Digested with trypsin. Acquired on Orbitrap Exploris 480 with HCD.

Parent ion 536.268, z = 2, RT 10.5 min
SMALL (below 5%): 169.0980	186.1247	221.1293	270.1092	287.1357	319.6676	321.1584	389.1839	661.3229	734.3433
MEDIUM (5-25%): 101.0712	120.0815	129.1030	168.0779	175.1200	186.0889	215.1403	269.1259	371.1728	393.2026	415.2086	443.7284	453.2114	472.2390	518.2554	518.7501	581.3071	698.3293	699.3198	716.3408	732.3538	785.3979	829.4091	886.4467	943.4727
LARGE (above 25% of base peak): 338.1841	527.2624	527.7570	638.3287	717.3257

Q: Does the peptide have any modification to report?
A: Nope.

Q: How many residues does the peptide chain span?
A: 9 residues in total.

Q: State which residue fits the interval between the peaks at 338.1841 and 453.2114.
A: It works out to 115.0273, which fits aspartate (D) (residue mass 115.0269).

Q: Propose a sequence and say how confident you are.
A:
#1 QGTFGKDYR (confidence 99%)

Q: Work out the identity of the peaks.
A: a1 (101.0712), F immonium (120.0815), b2-H2O (168.0779), y1 (175.1200), b2 (186.0889), internal GK (186.1247), b3-H2O (269.1259), b3-NH3 (270.1092), b3 (287.1357), y5^2+ (319.6676), y2-NH3 (321.1584), y2 (338.1841), y6^2+ (393.2026), y7^2+ (443.7284), y3 (453.2114), y8^2+ (472.2390), precursor-H2O^2+ (527.2624), precursor-NH3^2+ (527.7570), y4 (581.3071), y5 (638.3287), b7-H2O (716.3408), b7-NH3 (717.3257), b7 (734.3433), y6 (785.3979), y7 (886.4467), y8 (943.4727)

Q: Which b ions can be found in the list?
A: b2, b3 and b7.